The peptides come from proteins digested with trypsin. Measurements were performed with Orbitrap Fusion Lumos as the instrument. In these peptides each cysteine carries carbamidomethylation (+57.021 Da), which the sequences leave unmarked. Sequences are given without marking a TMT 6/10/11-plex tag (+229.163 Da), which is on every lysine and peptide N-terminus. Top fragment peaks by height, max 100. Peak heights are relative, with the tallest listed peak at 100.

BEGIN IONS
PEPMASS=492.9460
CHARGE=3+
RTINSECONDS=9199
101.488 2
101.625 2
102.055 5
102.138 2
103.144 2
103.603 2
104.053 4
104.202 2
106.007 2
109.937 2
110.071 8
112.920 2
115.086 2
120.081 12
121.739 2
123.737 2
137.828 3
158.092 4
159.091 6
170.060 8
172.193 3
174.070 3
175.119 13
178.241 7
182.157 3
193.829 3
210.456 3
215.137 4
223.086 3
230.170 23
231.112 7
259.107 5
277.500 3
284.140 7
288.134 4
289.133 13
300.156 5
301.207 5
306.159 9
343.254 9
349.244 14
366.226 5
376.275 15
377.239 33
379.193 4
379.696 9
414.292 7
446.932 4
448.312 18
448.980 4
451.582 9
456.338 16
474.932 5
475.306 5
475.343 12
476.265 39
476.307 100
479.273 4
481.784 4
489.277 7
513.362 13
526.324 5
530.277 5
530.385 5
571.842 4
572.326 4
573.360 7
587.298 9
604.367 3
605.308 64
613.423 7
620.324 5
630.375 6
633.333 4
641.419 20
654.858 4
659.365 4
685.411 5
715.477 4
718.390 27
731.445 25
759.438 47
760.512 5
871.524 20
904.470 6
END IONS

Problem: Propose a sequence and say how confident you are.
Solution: FVPWIEGIMR
Confidence in the match: high, 99%
Other contenders: none

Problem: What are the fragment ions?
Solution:
102.055  Imm-E
104.053  Imm-M
120.081  Imm-F
158.092  y1-NH3+
159.091  Imm-W
175.119  y1+
230.170  cleaved tag
284.140  internal-PW
289.133  y2-NH3+
300.156  internal-IEG
306.159  y2+
349.244  a1+
377.239  b1+
448.312  a2+
476.265  y4+
476.307  b2+
573.360  b3+
587.298  y5-H2O+
605.308  y5+
718.390  y6+
731.445  a4+
759.438  b4+
904.470  y7+

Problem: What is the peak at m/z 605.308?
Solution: The annotation at m/z 605.308 is y5+, which stands for the last 5 residues (EGIMR), charge 1+.

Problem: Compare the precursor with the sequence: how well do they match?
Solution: The error is 0.0 ppm relative to the theoretical m/z of 492.9460.

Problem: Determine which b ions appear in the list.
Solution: b1, b2, b3 and b4.